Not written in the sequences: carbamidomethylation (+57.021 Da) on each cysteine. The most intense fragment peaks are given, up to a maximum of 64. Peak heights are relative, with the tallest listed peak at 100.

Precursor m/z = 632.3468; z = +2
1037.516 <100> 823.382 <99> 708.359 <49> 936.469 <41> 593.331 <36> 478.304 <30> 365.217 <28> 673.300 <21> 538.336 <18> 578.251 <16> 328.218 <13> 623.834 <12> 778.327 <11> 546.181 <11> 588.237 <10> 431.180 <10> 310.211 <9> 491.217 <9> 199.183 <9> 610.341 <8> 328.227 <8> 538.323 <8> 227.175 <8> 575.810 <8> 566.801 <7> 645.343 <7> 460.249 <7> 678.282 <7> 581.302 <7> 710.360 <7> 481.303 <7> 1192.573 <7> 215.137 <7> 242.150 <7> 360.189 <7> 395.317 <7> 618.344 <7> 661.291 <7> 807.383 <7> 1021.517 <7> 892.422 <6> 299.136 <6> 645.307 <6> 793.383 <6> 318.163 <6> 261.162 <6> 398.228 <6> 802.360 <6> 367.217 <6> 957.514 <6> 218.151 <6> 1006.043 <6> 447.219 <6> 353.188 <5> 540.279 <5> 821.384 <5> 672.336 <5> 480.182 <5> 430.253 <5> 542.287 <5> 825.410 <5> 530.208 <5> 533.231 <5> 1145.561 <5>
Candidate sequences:
* ILTLDN[Deamidated]DLFAK (very strong, 99%)
Formula: C58H94N12O19
Mass error: +2.6 ppm
Backbone bonds with an ion: 9 of 10
Protein: Beta sliding clamp (dnaN, B8GXP6)
Taxon: Caulobacter vibrioides
Neutral mass: 1262.679 Da
Order taken from the database: A10-K11
Ion assignments: y2 = 218.151, y3 = 365.217, y4 = 478.304, y5 = 593.331, y6 = 708.359, y7 = 823.382, y8 = 936.469, y9 = 1037.516, y10++ = 575.810, b2 = 227.175, b3 = 328.227, y10-H2O++ = 566.801, b3-H2O = 310.211, b5-H2O = 538.323, a2 = 199.183, parent-NH3++ = 623.834, internal LF = 261.162, internal N[Deamidated]DLF = 491.217

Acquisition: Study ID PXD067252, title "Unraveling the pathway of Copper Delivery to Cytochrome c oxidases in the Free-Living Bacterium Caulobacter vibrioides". Biological source: Caulobacter vibrioides NA1000. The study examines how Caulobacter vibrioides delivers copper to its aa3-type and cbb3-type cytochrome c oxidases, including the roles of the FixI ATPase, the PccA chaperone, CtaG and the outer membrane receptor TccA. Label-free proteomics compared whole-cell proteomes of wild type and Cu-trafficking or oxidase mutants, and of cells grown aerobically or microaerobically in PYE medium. The sample: strain: NA1000; material: whole cells. Enzyme used for proteolysis: trypsin. MS used: timsTOF Pro.